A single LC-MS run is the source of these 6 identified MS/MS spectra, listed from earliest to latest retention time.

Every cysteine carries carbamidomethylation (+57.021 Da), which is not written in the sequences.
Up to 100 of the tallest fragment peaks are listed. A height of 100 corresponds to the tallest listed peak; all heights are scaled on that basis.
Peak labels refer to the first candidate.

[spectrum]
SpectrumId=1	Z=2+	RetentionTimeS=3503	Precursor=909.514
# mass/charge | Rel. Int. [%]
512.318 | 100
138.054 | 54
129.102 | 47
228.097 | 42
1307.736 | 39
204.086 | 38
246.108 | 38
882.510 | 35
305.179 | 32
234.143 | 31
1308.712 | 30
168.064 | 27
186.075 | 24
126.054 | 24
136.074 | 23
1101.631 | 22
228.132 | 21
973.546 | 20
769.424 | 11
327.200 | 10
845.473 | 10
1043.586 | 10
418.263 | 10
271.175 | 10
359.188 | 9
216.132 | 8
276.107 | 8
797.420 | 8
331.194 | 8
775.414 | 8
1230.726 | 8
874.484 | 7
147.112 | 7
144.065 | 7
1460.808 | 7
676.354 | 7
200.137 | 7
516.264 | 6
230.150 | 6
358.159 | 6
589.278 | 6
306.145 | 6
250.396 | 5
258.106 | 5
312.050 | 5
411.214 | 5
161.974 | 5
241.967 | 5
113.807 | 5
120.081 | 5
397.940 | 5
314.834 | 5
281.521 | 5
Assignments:
y1	147.11
y2	234.14
y3	305.18
y4	418.26
y6	676.35
y7	775.41
y8	874.48
y9	973.55
y10	1101.63
b3	246.11
b4	359.19
b6	589.28
b8	845.47
b10	1043.59
y1-H2O	129.10
y2-H2O	216.13
b3-H2O	228.10
a4	331.19
VEE internal	358.16
Call: SSAIETKKVVVEEIASK - very high
Mods: none; Elemental formula: C79H140N20O28; Calculated mass: 1817.0146 Da; Matched intensity: 37%; Protein: Large ribosomal subunit protein uL10 (rplJ, P42923); Residues the ladder does not order: S1-A3, E5-T6

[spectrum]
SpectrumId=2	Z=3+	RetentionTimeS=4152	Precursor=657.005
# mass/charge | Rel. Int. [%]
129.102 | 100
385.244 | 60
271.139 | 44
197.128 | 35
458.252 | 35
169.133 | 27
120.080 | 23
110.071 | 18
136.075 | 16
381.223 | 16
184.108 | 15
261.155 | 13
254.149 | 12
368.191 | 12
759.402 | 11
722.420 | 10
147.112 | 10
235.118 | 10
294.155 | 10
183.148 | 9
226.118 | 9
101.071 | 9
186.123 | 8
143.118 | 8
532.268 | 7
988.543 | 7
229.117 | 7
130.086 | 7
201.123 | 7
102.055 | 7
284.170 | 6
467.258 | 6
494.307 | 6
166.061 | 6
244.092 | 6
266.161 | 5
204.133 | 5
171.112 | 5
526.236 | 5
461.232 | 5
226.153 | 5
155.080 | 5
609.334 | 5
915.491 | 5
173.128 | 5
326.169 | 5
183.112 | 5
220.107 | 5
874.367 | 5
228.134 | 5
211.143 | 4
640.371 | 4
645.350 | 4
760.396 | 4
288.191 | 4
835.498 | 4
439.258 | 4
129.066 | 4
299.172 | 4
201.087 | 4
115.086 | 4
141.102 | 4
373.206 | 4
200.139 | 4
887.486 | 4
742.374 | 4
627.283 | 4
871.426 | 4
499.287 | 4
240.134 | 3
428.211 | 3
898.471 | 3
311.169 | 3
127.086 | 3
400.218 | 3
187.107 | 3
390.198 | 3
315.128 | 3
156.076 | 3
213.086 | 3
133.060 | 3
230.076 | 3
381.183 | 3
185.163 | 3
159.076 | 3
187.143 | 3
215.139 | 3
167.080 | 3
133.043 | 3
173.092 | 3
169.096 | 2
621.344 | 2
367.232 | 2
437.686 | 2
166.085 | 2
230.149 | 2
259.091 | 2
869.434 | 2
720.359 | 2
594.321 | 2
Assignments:
y1	147.11
y2	204.13
y3	261.16
y4	390.20
y5	461.23
y6	532.27
y7	645.35
y8	759.40
y9	887.49
y10	988.54
y14²⁺	742.37
y16²⁺	871.43
b6	720.36
y1-H2O	129.10
y1-NH3	130.09
y2-H2O	186.12
y2-NH3	187.11
b2-NH3	211.14
b4-NH3²⁺	235.12
E immonium	102.06
F immonium	120.08
Y immonium	136.08
Call: KVEEAYNFTKNLAAEGGK - very high
Mods: none; Elemental formula: C87H137N23O29; Calculated mass: 1967.9953 Da; Matched intensity: 31%; Protein: Small ribosomal subunit protein uS2 (rpsB, P21464); Residues the ladder does not order: K1-V2, A5-Y6, N7-F8

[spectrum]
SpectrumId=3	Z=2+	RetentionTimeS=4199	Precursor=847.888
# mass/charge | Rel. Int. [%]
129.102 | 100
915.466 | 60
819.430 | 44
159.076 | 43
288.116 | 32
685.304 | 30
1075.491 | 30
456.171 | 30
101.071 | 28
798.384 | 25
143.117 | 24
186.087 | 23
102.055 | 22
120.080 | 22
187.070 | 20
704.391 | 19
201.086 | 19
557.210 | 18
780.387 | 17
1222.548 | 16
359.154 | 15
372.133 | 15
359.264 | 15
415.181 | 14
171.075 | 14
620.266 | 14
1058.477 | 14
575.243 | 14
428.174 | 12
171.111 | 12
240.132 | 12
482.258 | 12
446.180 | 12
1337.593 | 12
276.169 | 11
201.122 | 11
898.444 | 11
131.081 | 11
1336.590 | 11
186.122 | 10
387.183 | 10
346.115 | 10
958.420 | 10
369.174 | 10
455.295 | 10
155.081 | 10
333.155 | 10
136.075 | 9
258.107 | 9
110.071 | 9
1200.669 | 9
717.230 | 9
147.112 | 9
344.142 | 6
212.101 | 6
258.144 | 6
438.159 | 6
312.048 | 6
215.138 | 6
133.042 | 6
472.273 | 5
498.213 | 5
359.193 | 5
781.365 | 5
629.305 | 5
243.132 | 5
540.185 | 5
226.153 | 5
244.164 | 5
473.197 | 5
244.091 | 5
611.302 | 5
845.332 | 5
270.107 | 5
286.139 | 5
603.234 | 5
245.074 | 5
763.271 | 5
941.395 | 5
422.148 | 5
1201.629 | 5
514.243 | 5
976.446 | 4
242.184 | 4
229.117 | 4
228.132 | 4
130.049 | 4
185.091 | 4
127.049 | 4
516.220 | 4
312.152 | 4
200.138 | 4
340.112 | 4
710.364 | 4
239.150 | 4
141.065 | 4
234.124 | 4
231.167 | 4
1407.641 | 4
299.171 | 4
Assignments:
y2	231.17
y3	359.26
y8	915.47
y9	1075.49
y10	1222.55
y11	1336.59
y12	1407.64
b2	159.08
b3	288.12
b4	359.15
b5	473.20
b6	620.27
y8-NH3	898.44
y9-NH3	1058.48
b2-H2O	141.07
b3-H2O	270.11
b5-NH3	456.17
b6-NH3	603.23
b7-NH3	763.27
a2	131.08
GEA internal	258.11
ANF internal	333.16
CGQ internal	346.12
CPN internal	372.13
NFC internal	422.15
PNCGQ internal	557.21
PNCGQK internal	685.30
Q immonium	101.07
E immonium	102.06
F immonium	120.08
C(cam) immonium	133.04
y11+i	1337.59
Call: TGEANFCPNCGQKLV - very high
Mods: only the fixed ones; Elemental formula: C70H111N21O24S2; Calculated mass: 1693.7552 Da; Matched intensity: 42%; Protein: Uncharacterized protein YdjI (ydjI, O34789); Residues the ladder does not order: T1-G2, P8-Q12, L14-V15

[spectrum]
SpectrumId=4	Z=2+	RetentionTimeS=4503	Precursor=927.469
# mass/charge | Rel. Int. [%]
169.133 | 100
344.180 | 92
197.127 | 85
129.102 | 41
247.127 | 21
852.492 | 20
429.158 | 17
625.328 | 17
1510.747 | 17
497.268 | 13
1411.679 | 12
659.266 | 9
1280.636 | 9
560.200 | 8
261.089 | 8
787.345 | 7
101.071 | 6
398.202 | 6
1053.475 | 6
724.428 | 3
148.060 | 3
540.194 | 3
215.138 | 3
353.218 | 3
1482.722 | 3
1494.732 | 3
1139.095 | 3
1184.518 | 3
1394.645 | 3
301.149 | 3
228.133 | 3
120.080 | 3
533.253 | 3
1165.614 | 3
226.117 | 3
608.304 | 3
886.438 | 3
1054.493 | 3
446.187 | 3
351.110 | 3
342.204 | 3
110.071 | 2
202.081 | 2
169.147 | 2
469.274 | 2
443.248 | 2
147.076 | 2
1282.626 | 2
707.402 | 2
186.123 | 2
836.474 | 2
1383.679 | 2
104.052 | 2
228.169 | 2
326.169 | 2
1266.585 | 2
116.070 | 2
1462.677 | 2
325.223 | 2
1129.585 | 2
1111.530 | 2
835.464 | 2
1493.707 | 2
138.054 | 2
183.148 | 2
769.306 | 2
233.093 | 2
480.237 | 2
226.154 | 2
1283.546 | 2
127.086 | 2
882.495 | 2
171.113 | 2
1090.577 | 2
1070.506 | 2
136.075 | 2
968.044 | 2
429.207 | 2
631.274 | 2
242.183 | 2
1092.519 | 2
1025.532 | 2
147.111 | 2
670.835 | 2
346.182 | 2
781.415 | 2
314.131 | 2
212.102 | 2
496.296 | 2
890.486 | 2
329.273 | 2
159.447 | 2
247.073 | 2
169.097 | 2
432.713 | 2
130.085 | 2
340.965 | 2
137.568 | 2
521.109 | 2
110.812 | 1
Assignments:
y1	148.06
y2	247.13
y3	344.18
y4	443.25
b2	228.17
b3	325.22
b7	724.43
b8	852.49
b11	1165.61
b12	1280.64
b13	1411.68
b14	1510.75
y3-H2O	326.17
b7-NH3	707.40
b8-NH3	835.46
b13-NH3	1394.65
b14-NH3	1493.71
a13	1383.68
VSN internal	301.15
PTD internal	314.13
PVSN internal	398.20
PTDD internal	429.16
SNVQ internal	429.21
PVSNV internal	497.27
PTDDM internal	560.20
PVSNVQ internal	625.33
PTDDMV internal	659.27
Q immonium	101.07
M immonium	104.05
b8-NH3+i	836.47
Call: VKPVSNVQPTDDMVPVE - very high
Mods: none; Elemental formula: C80H132N20O28S; Calculated mass: 1852.9241 Da; Matched intensity: 43%; Protein: DNA-directed RNA polymerase subunit beta' (rpoC, P37871); Residues the ladder does not order: V1-K2, V4-V7, P9-D11

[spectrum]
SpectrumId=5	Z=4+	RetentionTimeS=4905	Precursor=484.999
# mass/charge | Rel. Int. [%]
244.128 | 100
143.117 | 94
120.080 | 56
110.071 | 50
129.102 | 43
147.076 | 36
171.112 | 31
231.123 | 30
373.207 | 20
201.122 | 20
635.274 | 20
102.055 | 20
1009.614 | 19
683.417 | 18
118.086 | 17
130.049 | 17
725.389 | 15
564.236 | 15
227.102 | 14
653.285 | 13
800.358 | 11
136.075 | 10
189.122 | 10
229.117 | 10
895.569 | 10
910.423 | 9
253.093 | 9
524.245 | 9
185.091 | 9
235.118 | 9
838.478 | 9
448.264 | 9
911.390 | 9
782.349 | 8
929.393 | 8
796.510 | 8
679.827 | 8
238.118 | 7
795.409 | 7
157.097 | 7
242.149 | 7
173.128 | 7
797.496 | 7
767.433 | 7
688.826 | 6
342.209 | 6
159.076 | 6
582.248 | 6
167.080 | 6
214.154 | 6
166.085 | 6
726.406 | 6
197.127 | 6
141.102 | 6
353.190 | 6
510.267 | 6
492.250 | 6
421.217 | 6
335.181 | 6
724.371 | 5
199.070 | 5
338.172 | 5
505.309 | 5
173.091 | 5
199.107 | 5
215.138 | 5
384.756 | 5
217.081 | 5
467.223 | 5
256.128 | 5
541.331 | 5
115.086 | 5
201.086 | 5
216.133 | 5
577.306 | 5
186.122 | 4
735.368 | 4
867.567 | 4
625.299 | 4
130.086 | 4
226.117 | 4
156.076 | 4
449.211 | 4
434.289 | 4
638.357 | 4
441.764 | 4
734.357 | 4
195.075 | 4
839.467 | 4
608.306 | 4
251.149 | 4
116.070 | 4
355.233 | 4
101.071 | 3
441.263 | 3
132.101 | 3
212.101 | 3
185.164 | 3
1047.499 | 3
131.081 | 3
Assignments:
y1	118.09
y2	189.12
y4	373.21
y5	510.27
y6	638.36
y7	725.39
y8	838.48
b2	171.11
y5-H2O	492.25
a2	143.12
PSA-H2O internal	238.12
PSA internal	256.13
SKH-H2O internal	335.18
SKH internal	353.19
ESLH internal	467.22
E immonium	102.06
H immonium	110.07
F immonium	120.08
Call: AVESLHDAFELSKHPSAV - high
Mods: none; Elemental formula: C86H133N23O28; Calculated mass: 1935.9690 Da; Matched intensity: 33%; Residues the ladder does not order: A1-V2, E3-E10, P15-S16

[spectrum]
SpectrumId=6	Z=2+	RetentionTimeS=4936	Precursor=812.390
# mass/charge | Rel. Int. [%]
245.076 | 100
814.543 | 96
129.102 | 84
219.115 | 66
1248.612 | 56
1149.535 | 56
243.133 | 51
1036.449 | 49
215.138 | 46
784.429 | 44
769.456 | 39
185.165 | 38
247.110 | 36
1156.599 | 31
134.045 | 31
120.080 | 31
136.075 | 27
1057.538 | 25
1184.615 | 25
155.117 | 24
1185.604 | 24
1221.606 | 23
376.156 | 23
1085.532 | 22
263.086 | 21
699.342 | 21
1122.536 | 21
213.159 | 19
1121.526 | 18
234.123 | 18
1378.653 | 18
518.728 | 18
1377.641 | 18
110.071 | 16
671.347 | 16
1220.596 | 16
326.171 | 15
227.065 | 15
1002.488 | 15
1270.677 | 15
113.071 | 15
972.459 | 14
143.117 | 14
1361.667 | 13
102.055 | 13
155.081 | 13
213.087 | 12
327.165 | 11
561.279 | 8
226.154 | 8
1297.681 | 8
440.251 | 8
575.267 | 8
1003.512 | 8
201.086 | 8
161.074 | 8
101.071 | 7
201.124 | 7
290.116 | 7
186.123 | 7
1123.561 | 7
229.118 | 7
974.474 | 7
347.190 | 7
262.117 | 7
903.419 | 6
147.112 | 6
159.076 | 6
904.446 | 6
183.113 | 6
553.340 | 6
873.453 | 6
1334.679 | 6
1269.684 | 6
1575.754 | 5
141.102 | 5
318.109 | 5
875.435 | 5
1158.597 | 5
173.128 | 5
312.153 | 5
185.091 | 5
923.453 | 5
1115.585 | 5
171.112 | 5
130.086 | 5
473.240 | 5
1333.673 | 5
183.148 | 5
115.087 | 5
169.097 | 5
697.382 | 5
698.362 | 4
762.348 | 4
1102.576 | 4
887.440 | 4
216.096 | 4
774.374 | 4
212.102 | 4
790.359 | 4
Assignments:
y1	134.05
y2	263.09
y13	1377.64
b2	247.11
b3	376.16
b10	1036.45
b10²⁺	518.73
b11	1149.54
b11²⁺	575.27
b12	1248.61
b13	1361.67
y2-H2O	245.08
y9-NH3	1002.49
b2-CH4SO	183.11
b3-CH4SO	312.15
b11-CH4SO	1085.53
b13-CH4SO	1297.68
a2	219.12
E immonium	102.06
y13+i	1378.65
Call: M[+15.9949]VEGTARSMGIVIED - very high
Mods: oxidation on M1; Elemental formula: C66H114N18O25S2; Calculated mass: 1622.7644 Da; Matched intensity: 34%; Protein: Large ribosomal subunit protein uL11 (rplK, Q06796); Residues the ladder does not order: M1-V2, G4-G10

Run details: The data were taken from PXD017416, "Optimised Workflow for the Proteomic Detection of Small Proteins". In terms of species, the sample is from Bacillus subtilis subsp. subtilis str. 168. Experimental condition: strain: 168 trp+; material: cells (intracellular proteins); extract: Lys-C digest; method: Q Exactive, HCD. How were the ions fragmented? By HCD.